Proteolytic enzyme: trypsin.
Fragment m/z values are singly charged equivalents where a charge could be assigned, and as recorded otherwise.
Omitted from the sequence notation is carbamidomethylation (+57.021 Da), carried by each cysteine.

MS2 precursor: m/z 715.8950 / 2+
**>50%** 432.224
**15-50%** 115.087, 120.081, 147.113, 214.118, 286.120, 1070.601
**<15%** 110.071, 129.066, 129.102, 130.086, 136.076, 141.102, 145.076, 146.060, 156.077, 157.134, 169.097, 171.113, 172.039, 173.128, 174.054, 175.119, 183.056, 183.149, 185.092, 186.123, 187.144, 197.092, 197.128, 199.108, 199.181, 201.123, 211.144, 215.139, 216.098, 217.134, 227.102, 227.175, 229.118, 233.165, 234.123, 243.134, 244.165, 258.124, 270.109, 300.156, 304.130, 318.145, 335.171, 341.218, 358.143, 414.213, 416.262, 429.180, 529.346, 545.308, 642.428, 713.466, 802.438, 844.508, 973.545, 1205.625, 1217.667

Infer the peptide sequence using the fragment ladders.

With a charge of 2+, the precursor at m/z 715.8950 amounts to 1429.775 Da as a neutral molecule.

y series, C-terminal residue first, counted from water plus a proton (19.018):
y1 175.119: +156.101 = R
y3 416.262: +241.143 = possibly L/I + Q
y4 529.346: +113.084 = L/I
y5 642.428: +113.082 = L/I
y6 713.466: +71.038 = A
y7 844.508: +131.042 = M
y8 973.545: +129.037 = E
y9 1070.601: +97.056 = P
y10 1217.667: +147.066 = F
Final y -> MH+: 213.12 = possibly G + R, or N + V

Combined: <gap 213.12>FPEMALL<gap 241.143>R. These steps give only the mass of each gap. L is written for L/I.

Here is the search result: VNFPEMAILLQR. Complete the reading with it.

213.12 Da is VN, whose residues add up to 213.111.
241.143 Da is LQ, whose residues add up to 241.143.
Peptide mass: 1429.775 Da (calculated).

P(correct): 99%
Annotation: [(120.081, "immonium F"), (175.119, "y1"), (186.123, "a2"), (197.092, "b2-NH3"), (214.118, "b2"), (358.143, "internal PEM"), (416.262, "y3"), (429.180, "internal PEMA"), (529.346, "y4"), (642.428, "y5"), (713.466, "y6"), (844.508, "y7"), (973.545, "y8"), (1070.601, "y9"), (1217.667, "y10")]